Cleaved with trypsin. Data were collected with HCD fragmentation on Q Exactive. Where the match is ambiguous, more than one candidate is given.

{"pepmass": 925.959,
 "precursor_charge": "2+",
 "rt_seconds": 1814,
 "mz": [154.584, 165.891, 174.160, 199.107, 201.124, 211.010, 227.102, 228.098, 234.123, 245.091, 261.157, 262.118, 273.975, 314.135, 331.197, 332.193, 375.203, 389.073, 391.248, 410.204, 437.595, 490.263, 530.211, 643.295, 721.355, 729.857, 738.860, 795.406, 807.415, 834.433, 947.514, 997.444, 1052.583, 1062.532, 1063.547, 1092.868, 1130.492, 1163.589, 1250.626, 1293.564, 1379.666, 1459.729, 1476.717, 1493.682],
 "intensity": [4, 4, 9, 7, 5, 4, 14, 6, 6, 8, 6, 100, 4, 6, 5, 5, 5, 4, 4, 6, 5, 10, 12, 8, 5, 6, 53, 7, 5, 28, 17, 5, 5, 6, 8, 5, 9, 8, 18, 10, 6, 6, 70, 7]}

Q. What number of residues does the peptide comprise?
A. 19 amino acid residues.

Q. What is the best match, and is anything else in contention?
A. {"FNIPESTDIGTSVGTAGGK": "near certain"}

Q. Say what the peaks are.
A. 261.157 y(3) | 332.193 y(4) | 490.263 y(6) | 834.433 y(10) | 947.514 y(11) | 1062.532 y(12) | 1163.589 y(13) | 1250.626 y(14) | 1379.666 y(15) | 1476.717 y(16) | 738.860 y(16)++ | 795.406 y(17)++ | 262.118 b(2) | 375.203 b(3) | 729.857 y(16)-H2O++ | 245.091 b(2)-NH3 | 234.123 a(2) | 199.107 int PE-CO | 227.102 int PE | 314.135 int PES | 530.211 int PESTD | 643.295 int PESTDI

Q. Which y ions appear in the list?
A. y3, y4, y6, y10, y11, y12, y13, y14, y15, y16 and y17.

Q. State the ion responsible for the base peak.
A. The ion observed at m/z 262.118 is b(2). It represents the first 2 residues (FN), charge 1+.

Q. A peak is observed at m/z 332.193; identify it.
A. The signal at m/z 332.193 is annotated y(4): the last 4 residues (AGGK), charge 1+.

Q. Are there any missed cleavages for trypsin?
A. No site was missed.